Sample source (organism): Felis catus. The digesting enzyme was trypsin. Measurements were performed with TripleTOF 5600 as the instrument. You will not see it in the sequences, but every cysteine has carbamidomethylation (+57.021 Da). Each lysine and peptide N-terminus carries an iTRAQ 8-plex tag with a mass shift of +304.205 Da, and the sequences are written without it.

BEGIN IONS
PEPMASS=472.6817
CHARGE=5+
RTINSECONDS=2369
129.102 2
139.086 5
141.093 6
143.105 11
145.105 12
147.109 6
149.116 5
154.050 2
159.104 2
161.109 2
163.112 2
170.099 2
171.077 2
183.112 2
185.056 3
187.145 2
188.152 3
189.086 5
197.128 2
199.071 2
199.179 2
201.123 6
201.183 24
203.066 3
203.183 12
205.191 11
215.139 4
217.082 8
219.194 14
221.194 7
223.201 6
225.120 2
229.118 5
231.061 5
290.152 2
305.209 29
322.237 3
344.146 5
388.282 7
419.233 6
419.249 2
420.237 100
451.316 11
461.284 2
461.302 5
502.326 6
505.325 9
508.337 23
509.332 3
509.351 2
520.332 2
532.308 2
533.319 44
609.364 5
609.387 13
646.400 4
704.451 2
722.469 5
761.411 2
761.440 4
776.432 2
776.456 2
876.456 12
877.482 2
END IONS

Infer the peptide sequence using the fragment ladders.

The precursor m/z of 472.6817 at charge 5+ translates to a neutral mass of 2358.372 Da.

Reading from the C-terminal end, the y series starts at water plus a proton (19.018):
y1 451.316: +432.298 = K(+304.21)
y2 508.337: +57.021 = G
y3 609.387: +101.050 = T
y4 722.469: +113.082 = L/I
Subtract the last y ion from the whole peptide (MH+): 1636.91 = a gap, not read here

Starting from a proton (1.007), the b series reads from the N-terminus:
b1 420.237: +419.230 = D with the terminal +304.21
b2 533.319: +113.082 = L/I
b3 646.400: +113.081 = L/I
b5 876.456: +230.056 = perhaps D + D

From b 876.456, y 722.469 and the neutral mass: 761.46 = a gap, not read here

Partial sequence: DLL[230.056][761.46]LTGK. Leu and Ile weigh the same, so both are written L.

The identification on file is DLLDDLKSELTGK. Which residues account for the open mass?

- DD: calculated 230.054, observed 230.056
- LK[iTRAQ8plex]SE: calculated 761.459, observed 761.46
Peptide mass: 2358.377 Da (calculated).

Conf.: firm
Explained peaks:
187.15: internal-LT-CO
189.09: internal-SE-CO
197.13: internal-LT-H2O
199.07: internal-SE-H2O
201.12: internal-LD-CO
203.07: internal-DD-CO
215.14: internal-LT
217.08: internal-SE
229.12: internal-LD
231.06: internal-DD
305.21: cleaved tag
344.15: internal-LDD
420.24: b1
451.32: y1
505.33: a2
508.34: y2
533.32: b2
609.39: y3
646.40: b3
704.45: y4-H2O
722.47: y4
876.46: b5